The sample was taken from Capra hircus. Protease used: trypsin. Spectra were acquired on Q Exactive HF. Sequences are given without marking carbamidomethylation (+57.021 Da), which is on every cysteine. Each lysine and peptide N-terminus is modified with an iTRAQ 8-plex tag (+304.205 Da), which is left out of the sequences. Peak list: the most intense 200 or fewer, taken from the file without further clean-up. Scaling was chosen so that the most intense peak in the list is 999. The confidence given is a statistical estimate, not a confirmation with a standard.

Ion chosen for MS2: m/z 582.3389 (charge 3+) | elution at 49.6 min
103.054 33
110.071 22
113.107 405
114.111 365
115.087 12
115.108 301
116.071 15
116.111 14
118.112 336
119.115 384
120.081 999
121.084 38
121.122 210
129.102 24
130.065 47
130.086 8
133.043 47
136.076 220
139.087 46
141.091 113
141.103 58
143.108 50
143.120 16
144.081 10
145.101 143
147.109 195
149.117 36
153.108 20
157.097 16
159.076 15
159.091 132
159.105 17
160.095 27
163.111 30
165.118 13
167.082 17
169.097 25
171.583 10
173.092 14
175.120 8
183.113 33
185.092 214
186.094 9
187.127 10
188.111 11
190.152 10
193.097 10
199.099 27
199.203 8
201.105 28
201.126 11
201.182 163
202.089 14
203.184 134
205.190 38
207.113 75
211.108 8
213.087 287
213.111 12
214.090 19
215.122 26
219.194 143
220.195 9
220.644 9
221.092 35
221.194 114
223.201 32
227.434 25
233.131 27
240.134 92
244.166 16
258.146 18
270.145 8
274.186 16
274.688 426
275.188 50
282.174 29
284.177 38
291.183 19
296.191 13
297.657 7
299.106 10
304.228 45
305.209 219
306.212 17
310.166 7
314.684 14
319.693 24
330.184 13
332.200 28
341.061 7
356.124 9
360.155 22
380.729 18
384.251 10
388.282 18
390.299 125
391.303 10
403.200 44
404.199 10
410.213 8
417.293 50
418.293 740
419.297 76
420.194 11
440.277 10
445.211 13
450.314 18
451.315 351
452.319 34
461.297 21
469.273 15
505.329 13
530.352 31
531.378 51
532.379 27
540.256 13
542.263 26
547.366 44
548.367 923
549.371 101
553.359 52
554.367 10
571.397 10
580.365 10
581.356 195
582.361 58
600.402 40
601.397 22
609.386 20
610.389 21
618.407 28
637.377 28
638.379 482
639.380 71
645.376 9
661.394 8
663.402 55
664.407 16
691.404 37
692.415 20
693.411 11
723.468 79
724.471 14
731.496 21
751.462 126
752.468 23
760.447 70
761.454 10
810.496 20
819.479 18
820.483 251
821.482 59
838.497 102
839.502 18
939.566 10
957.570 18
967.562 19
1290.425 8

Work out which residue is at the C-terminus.
K (lysine).

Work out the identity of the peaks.
548.37 (y2) | 418.29 (b1) | 638.38 (b3) | 274.69 (y2++) | 113.11 (tag reporter) | 119.12 (tag reporter) | 114.11 (tag reporter) | 451.32 (y1) | 118.11 (tag reporter) | 115.11 (tag reporter) | 213.09 (int PD) | 820.48 (b5-H2O) | 136.08 (imm. Y) | 305.21 (whole tag) | 185.09 (int PD-CO) | 121.12 (tag reporter) | 751.46 (b4) | 390.30 (a1) | 838.50 (b5) | 549.37 (y2 iso1) | 723.47 (a4) | 419.30 (b1 iso1) | 639.38 (b3 iso1) | 760.45 (y4) | 821.48 (b5-H2O iso1) | 663.40 (y3) | 553.36 (a2) | 275.19 (y2++ iso1) | 221.09 (int YG) | 452.32 (y1 iso1) | 332.20 (y3++) | 752.47 (b4 iso1) | 360.16 (int FPD) | 610.39 (a3) | 810.50 (a5) | 967.56 (b6-H2O) | 214.09 (int PD iso1) | 380.73 (y4++) | 839.50 (b5 iso1) | 306.21 (whole tag iso1) | 664.41 (y3 iso1) | 724.47 (a4 iso1) | 116.11 (tag reporter) | 761.45 (y4 iso1) | 391.30 (a1 iso1) | 554.37 (a2 iso1) | 193.10 (int YG-CO) | 645.38 (y3-H2O) | 186.09 (int PD-CO iso1)

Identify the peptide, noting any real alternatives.
IYGISFPDPK
Estimated probability: 99%

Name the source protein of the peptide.
threonine--tRNA ligase (A0A8C2RSY8), residues 297 to 306; number of other genes with the same peptide: 2.